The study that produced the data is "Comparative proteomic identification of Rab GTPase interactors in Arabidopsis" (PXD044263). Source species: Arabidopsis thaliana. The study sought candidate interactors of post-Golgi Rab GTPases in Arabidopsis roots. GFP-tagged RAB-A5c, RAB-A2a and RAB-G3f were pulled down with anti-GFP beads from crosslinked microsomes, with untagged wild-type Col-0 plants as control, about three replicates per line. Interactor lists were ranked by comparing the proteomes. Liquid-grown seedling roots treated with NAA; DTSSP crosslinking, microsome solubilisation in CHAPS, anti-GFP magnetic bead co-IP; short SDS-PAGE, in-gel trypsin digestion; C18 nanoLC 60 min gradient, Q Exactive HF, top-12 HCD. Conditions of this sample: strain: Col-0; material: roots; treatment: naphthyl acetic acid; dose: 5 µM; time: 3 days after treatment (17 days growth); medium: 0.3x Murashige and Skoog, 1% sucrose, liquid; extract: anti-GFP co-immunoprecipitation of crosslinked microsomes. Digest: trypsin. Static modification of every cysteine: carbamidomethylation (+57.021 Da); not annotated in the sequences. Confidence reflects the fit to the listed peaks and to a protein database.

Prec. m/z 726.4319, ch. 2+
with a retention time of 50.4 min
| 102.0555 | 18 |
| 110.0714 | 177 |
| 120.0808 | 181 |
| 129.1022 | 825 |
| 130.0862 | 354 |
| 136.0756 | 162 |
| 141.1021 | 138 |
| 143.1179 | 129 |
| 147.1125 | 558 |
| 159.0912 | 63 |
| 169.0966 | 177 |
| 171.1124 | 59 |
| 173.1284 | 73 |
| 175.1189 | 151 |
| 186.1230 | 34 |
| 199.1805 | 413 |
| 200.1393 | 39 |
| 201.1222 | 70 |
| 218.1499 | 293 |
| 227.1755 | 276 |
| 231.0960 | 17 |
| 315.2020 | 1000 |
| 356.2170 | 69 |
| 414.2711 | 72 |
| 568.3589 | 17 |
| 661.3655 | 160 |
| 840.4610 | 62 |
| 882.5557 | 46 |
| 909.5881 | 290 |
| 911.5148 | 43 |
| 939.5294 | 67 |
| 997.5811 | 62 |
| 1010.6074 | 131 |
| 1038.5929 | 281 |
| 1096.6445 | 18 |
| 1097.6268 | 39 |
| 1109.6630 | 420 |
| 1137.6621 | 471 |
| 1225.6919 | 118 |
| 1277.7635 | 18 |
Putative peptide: LLEVDNRVVVPAK, probability 0.99
Formula: C65H114N18O19
Monoisotopic mass: 1450.8508 Da
Precursor error: -1.0 ppm
Matched intensity: 77%
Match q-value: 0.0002
Residues the ladder does not order: N6-R7
Ions assigned:
ion	m/z
y1	147.1125
y2	218.1499
y3	315.2020
y4	414.2711
y8	882.5557
y9	997.5811
y10	1096.6445
y11	1225.6919
b2	227.1755
b3	356.2170
b7	840.4610
b8	939.5294
b9	1038.5929
b10	1137.6621
y1-H2O	129.1022
y1-NH3	130.0862
y2-H2O	200.1393
y2-NH3	201.1222
a2	199.1805
a10	1109.6630
int(PA-CO)	141.1021
int(PA)	169.0966
immonium E	102.0555